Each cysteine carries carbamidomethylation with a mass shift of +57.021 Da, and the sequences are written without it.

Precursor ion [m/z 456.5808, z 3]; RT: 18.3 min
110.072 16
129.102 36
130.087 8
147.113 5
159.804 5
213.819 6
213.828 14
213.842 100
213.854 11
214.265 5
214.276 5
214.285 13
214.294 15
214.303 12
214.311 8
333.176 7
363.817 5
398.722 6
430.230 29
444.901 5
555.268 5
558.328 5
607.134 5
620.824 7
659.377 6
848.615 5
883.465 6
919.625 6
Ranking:
#1 KLDGASHTKPGEK (prob. 99%)
Formula: C58H98N18O20 | Theoretical neutral mass: 1366.7205 Da | Precursor mass error: +0.1 ppm | Matched intensity: 35% | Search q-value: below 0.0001 | Residues whose order the peaks leave open: K1-A5, G11-E12
Assigned peaks:
y1-18	129.102
y4	430.230
imm H	110.072
y1-17	130.087
y3	333.176
y8	883.465
y6	659.377
y7(2+)	398.722
y5	558.328
y1	147.113

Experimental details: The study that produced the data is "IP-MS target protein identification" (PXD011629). Sample conditions: material: SDS-PAGE gel band of immunoprecipitate; treatment: immunoprecipitation with monoclonal antibody; extract: antibody pull-down, in-gel digest. Protease for the digest: trypsin. Frag. method: HCD.